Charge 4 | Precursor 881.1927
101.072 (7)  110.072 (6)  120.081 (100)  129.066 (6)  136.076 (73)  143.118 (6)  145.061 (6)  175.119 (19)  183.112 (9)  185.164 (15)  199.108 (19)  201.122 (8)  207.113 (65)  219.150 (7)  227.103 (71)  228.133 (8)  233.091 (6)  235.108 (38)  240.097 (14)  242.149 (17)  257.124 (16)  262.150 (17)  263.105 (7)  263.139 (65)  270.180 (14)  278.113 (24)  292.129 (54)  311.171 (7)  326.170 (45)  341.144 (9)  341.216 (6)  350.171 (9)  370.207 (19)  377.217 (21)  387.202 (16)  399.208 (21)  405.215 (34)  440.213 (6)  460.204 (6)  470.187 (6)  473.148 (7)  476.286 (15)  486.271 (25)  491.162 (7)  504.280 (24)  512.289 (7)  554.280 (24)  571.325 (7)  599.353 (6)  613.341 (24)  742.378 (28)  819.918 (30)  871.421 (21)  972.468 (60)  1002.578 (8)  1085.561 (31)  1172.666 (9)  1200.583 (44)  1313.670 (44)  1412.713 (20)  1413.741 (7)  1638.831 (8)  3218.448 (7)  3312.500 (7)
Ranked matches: {"SFGLVIQQVFDN[+0.9840]GSIYNPEVLDITEETLHSR": "likely", "SFGLVIQQVFDNGSIYN[+0.9840]PEVLDITEETLHSR": "unlikely", "SFGLVIQQ[+0.9840]VFDNGSIYNPEVLDITEETLHSR": "unlikely", "SFGLVIQ[+0.9840]QVFDNGSIYNPEVLDITEETLHSR": "unlikely"}
Localization is not certain.
Protein: Large ribosomal subunit protein uL10 (RPLP0, P05388)
Residues: 184-214
Marked peaks, assuming the first: y1 at 175.12; y2 at 262.15; y3 at 399.21; y4 at 512.29; y5 at 613.34; y6 at 742.38; y7 at 871.42; y8 at 972.47; y9 at 1085.56; y10 at 1200.58; y11 at 1313.67; y12 at 1412.71; y14 at 1638.83; y14 2+ at 819.92; b2 at 235.11; b3 at 292.13; b4 at 405.22; b5 at 504.28; b4-H2O at 387.20; b5-H2O at 486.27; b6-H2O at 599.35; a2 at 207.11; a4 at 377.22; a5 at 476.29; int(GS) at 145.06; int(SI-H2O) at 183.11; int(PE-CO) at 199.11; int(SI) at 201.12; int(PE) at 227.10; int(QV) at 228.13; int(IQ) at 242.15; int(QQ) at 257.12; int(FD) at 263.11; int(GLV) at 270.18; int(YN) at 278.11; int(PEV) at 326.17; int(NPE) at 341.14; int(VIQ) at 341.22; int(IQQ) at 370.21; int(NPEV) at 440.21; int(PEVLD) at 554.28; Q immonium at 101.07; H immonium at 110.07; F immonium at 120.08; Y immonium at 136.08

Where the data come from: Biological source: Homo sapiens. Sample conditions: strain: HUVEC (primary human umbilical vein endothelial cells); material: endothelial cells; treatment: interleukin 1-beta; extract: nuclear protein fraction; method: label-free DDA, Q Exactive. Fragmented by HCD.